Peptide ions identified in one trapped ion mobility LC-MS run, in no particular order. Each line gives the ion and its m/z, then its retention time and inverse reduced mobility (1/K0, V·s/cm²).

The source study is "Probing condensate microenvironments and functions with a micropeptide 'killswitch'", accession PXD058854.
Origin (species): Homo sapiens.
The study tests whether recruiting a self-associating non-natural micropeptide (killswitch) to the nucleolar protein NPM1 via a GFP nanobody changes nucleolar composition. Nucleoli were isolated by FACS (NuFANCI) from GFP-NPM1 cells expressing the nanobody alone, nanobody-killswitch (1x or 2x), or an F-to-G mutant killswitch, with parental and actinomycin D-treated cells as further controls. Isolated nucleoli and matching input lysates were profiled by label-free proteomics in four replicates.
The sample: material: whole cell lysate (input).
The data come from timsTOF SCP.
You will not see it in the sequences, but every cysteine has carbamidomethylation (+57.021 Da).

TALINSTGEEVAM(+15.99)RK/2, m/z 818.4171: 26.0 min, 1/K0 1.108
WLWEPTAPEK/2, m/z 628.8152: 41.1 min, 1/K0 0.929
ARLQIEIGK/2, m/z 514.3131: 25.9 min, 1/K0 0.853
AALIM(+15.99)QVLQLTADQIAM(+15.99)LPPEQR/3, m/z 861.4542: 63.1 min, 1/K0 1.060
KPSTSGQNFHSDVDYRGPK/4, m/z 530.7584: 16.6 min, 1/K0 0.816
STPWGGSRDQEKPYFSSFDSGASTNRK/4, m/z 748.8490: 29.8 min, 1/K0 1.008
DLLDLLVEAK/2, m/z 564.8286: 58.1 min, 1/K0 0.905
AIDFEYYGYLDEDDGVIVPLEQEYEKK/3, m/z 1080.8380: 54.0 min, 1/K0 1.233
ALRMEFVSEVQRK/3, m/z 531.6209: 29.3 min, 1/K0 0.828
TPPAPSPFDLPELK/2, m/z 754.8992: 46.8 min, 1/K0 1.015
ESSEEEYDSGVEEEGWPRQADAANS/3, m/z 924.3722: 30.1 min, 1/K0 0.983
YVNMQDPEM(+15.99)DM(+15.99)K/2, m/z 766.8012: 18.9 min, 1/K0 0.989
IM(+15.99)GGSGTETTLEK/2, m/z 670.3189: 15.6 min, 1/K0 0.941
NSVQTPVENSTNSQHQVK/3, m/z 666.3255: 14.5 min, 1/K0 0.921
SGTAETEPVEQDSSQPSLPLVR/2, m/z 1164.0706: 36.8 min, 1/K0 1.259
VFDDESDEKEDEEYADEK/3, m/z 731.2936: 19.7 min, 1/K0 0.922
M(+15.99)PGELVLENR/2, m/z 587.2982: 26.1 min, 1/K0 0.887
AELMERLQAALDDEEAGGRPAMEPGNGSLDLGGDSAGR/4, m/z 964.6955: 48.7 min, 1/K0 1.043
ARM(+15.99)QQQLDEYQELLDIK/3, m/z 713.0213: 42.0 min, 1/K0 0.916
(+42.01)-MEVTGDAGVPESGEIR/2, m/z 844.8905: 37.3 min, 1/K0 1.109
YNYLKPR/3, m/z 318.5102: 16.5 min, 1/K0 0.681
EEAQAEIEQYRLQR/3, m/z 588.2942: 26.5 min, 1/K0 0.841
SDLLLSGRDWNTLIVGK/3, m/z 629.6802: 48.1 min, 1/K0 0.839
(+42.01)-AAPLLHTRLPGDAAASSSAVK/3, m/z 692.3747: 37.6 min, 1/K0 0.916
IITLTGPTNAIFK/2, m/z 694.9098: 45.7 min, 1/K0 0.987
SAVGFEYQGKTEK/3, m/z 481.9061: 19.0 min, 1/K0 0.784
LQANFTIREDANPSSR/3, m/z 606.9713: 27.3 min, 1/K0 0.835
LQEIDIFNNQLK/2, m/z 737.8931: 43.6 min, 1/K0 1.014
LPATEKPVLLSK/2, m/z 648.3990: 26.8 min, 1/K0 0.993
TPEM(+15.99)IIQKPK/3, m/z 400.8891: 17.6 min, 1/K0 0.703
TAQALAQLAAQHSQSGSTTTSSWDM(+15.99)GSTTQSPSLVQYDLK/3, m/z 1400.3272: 41.9 min, 1/K0 1.204
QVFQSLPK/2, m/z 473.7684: 26.4 min, 1/K0 0.840
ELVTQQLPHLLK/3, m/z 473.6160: 39.7 min, 1/K0 0.782
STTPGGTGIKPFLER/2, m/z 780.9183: 31.0 min, 1/K0 1.053
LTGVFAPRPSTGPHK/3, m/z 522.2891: 21.6 min, 1/K0 0.788
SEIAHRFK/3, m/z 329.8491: 11.6 min, 1/K0 0.650
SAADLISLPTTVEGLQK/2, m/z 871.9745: 48.1 min, 1/K0 1.099
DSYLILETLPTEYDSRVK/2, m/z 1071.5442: 47.9 min, 1/K0 1.280
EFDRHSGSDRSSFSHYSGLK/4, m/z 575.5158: 18.3 min, 1/K0 0.849
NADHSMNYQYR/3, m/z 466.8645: 14.6 min, 1/K0 0.758
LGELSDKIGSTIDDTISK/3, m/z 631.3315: 39.1 min, 1/K0 0.827
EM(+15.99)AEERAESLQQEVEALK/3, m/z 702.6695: 36.3 min, 1/K0 0.930
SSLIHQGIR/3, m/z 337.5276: 17.5 min, 1/K0 0.695
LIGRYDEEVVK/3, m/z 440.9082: 24.0 min, 1/K0 0.730
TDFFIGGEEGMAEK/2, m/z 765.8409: 38.0 min, 1/K0 1.023
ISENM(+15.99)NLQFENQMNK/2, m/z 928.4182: 34.5 min, 1/K0 1.105
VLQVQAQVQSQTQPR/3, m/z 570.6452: 24.6 min, 1/K0 0.857
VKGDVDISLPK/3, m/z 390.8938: 27.8 min, 1/K0 0.754
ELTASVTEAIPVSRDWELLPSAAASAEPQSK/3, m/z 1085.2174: 52.0 min, 1/K0 1.112
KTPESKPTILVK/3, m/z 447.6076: 17.2 min, 1/K0 0.793
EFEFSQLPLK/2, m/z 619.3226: 44.7 min, 1/K0 0.923
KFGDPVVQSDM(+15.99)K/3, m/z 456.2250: 18.3 min, 1/K0 0.770
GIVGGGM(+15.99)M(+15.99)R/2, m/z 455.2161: 12.7 min, 1/K0 0.790
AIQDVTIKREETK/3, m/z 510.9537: 16.3 min, 1/K0 0.781
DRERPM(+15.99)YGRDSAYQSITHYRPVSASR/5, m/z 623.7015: 24.0 min, 1/K0 0.894
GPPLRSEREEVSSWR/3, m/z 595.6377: 21.1 min, 1/K0 0.846